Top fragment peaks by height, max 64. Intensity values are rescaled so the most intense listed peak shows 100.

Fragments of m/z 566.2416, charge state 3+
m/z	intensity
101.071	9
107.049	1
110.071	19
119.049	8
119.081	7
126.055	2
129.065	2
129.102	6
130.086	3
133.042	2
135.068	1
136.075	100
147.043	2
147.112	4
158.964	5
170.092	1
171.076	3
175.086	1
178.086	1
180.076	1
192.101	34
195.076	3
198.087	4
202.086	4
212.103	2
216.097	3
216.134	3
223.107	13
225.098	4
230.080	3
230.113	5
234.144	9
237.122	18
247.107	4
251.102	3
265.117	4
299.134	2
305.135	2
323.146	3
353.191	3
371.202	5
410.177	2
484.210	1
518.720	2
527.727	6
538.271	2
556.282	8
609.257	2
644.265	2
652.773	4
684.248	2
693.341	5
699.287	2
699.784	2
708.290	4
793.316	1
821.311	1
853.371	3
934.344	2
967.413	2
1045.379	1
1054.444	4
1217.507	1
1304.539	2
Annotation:
101.07  immonium Q
110.07  immonium H
129.10  y1-H2O
130.09  y1-NH3
133.04  immonium C(cam)
136.08  immonium Y
147.11  y1
198.09  int(QS-H2O)
212.10  int(TQ-H2O)
216.10  int(QS)
216.13  y2-H2O
223.11  int(SY-CO)
225.10  int(HS)
230.11  int(TQ)
234.14  y2
237.12  a2
247.11  b2-H2O
251.10  int(SY)
265.12  b2
323.15  int(HGQ)
353.19  y3-H2O
371.20  y3
410.18  int(GQHS)
484.21  y8 2+
518.72  y9-H2O 2+
527.73  y9 2+
538.27  y5-H2O
556.28  y5
609.26  y10 2+
644.27  y11-NH3 2+
652.77  y11 2+
693.34  y6
708.29  y12-NH3 2+
853.37  y7
967.41  y8
1054.44  y9
1217.51  y10
1304.54  y11
Peptide matches:
1) YTQSYSNC[Carbamidomethyl]HGQHSK (99%)
Modified residues: carbamidomethylation on C8
Molecular formula: C70H101N23O25S
Precursor error: -1.8 ppm
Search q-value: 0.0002
Measured neutral mass: 1695.703 Da

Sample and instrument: Species of origin: Rattus norvegicus. Recorded for this sample: method: nanoLC-MS/MS, data-dependent acquisition, label-free. Peptides were produced with trypsin as the protease.